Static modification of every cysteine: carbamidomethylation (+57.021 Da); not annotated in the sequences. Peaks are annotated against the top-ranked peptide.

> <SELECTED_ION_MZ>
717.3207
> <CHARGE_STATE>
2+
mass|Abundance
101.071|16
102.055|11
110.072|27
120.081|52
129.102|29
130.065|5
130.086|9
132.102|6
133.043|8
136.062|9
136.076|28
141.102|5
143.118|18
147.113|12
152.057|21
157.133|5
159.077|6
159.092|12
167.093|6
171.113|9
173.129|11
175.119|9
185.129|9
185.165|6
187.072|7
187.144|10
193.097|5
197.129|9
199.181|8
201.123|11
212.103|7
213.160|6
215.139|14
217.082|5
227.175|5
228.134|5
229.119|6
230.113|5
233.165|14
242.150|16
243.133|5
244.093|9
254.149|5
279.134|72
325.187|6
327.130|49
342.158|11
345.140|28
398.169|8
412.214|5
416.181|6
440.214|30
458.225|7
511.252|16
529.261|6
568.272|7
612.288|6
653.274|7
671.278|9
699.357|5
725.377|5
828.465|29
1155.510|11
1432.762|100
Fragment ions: nothing assigned
Match: not identified

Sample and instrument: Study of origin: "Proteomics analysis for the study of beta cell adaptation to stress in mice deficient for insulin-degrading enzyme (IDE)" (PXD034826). The sample derives from Mus musculus. Conditions of this sample: strain: NOD; material: pancreatic islets. Digest: trypsin. MS/MS acquired on timsTOF. Processing: isotope clusters collapsed and converted to charge 1; other peaks left as measured.